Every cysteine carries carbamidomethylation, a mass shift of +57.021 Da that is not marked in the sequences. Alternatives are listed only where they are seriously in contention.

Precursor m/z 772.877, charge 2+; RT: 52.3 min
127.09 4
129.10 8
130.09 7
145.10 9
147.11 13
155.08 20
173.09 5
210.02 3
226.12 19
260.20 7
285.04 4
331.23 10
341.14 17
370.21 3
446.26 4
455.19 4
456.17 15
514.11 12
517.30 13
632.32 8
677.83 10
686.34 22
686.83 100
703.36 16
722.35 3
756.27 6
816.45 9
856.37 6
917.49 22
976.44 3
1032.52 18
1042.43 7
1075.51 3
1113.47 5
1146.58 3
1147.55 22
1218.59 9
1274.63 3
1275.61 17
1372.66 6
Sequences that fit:
1. TAPGAN[Deamidated]DTLADADALK 99%
PTMs: deamidation on N6
Matched intensity: 86%
Bond coverage: 15 of 15
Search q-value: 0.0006
Source protein: YqeY family protein (PBR_2748, D8DZ35)
Order not shown by the fragments: none
Fragment matches:
y1: 147.11
y2: 260.20
y3: 331.23
y4: 446.26
y5: 517.30
y6: 632.32
y7: 703.36
y8: 816.45
y9: 917.49
y10: 1032.52
y11: 1147.55
y12: 1218.59
y13: 1275.61
y14: 1372.66
y14++: 686.83
y15++: 722.35
b2: 173.09
y1-H2O: 129.10
y1-NH3: 130.09
y7-NH3: 686.34
y14-H2O++: 677.83
b2-H2O: 155.08
a2: 145.10
int APG: 226.12
int PGAN[Deamidated]: 341.14
int PGAN[Deamidated]D: 456.17

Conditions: The sample material stems from Segatella baroniae B14. The sample: strain: B14; material: cells; medium: M2-B. Digestion enzyme: trypsin. Mass spectrometer Q Exactive HF, fragmentation HCD.